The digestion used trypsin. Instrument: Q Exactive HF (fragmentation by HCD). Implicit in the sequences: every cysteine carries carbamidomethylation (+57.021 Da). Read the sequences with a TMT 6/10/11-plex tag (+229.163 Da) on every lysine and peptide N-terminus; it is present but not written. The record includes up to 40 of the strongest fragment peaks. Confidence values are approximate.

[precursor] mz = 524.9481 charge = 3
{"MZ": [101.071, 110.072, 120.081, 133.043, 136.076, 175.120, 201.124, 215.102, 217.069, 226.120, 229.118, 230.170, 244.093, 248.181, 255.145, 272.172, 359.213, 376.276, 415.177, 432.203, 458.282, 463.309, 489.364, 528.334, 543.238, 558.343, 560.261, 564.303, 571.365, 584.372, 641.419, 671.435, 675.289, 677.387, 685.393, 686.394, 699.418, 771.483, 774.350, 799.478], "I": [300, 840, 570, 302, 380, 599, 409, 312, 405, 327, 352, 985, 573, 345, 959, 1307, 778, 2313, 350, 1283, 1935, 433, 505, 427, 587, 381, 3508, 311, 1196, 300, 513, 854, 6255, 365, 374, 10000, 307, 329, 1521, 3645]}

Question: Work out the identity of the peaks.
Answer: {"101.071": "immonium Q", "133.043": "immonium C(cam)", "175.120": "y1", "201.124": "int. LD-CO", "215.102": "int. VD", "229.118": "int. LD", "230.170": "whole tag", "244.093": "int. DQ", "255.145": "y2-NH3", "272.172": "y2", "359.213": "b1", "415.177": "y3-NH3", "432.203": "y3", "458.282": "b2", "543.238": "y4-NH3", "560.261": "y4", "571.365": "b3", "675.289": "y5", "686.394": "b4", "771.483": "a5", "774.350": "y6", "799.478": "b5"}

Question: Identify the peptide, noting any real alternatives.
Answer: EVLDLVDQCPR [very strong, 99%]